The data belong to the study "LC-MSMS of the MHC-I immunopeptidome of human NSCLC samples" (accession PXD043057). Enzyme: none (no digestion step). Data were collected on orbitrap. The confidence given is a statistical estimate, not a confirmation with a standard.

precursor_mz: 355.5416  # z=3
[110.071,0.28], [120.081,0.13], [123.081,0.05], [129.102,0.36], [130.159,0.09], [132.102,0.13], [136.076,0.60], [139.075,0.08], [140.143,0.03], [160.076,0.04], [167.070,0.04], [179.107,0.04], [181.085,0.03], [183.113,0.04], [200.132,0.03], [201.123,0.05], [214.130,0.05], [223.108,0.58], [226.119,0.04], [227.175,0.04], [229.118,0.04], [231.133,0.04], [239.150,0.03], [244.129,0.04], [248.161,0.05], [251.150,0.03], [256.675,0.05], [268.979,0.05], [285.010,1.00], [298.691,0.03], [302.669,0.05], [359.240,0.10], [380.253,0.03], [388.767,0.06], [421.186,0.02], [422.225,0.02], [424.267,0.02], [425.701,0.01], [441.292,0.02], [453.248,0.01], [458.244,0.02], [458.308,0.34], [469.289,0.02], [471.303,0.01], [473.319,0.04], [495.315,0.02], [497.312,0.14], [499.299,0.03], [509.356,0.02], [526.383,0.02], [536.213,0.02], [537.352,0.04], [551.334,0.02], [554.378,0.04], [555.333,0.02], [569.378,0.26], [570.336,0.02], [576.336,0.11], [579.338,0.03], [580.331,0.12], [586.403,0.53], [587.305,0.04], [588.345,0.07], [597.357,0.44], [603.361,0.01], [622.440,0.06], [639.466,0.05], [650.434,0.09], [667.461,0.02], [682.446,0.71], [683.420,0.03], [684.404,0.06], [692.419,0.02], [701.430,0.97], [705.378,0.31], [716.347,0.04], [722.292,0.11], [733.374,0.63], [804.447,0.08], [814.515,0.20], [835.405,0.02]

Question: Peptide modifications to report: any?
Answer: No, none to report.

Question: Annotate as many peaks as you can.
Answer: 132.102 y1 | 136.076 Y immonium | 223.108 a2 | 359.240 y3 | 458.308 y4 | 499.299 internal DKVR | 569.378 y5-NH3 | 586.403 y5 | 683.420 y6-H2O | 684.404 y6-NH3 | 701.430 y6 | 814.515 y7

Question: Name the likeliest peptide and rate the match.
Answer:
1. SYLDKVRAL 99%

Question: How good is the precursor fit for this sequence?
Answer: Calc. m/z 355.5415, error +0.4 ppm.

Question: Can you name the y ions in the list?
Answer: y1, y3, y4, y5, y6 and y7.